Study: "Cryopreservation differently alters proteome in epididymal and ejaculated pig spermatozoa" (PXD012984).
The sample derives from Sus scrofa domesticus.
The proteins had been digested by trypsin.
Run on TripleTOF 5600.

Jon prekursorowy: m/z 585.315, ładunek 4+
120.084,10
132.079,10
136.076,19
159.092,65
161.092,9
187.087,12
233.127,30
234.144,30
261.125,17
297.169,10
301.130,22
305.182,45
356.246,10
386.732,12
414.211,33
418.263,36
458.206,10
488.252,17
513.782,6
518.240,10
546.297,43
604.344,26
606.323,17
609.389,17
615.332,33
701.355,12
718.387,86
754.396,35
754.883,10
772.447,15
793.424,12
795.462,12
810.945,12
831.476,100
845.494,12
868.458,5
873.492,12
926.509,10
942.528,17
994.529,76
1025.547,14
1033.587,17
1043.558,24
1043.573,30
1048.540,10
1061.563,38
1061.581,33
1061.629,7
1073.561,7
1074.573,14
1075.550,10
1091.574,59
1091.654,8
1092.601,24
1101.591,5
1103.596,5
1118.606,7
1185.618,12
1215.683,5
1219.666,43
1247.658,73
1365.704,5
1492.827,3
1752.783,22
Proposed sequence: AKRPGVYTSTWPYLNWIASK (near certain, 99%)
Calculated monoisotopic mass: 2337.2270 Da; Cleavages seen: 13 of 19; Neutral mass: 2337.231 Da; Residues whose order the peaks leave open: A1-R3, P4-V6, S9-T10, S19-K20
Labelled peaks:
234.144  y2
305.182  y3
418.263  y4
604.344  y5
718.387  y6
831.476  y7
994.529  y8
1091.574  y9
546.297  y9 2+
356.246  b3
609.389  b6
772.447  b7
386.732  b7 2+
873.492  b8
1061.581  b10
1247.658  b11
754.396  b13 2+
810.945  b14 2+
701.355  y6-NH3
1073.561  y9-H2O
1074.573  y9-NH3
942.528  b9-H2O
1043.558  b10-H2O
615.332  b11-H2O 2+
845.494  a8
1033.587  a10
1219.666  a11
233.127  int. PY-CO
261.125  int. PY
301.130  int. NW
414.211  int. LNW
488.252  int. PYLN
136.076  immonium Y
159.092  immonium W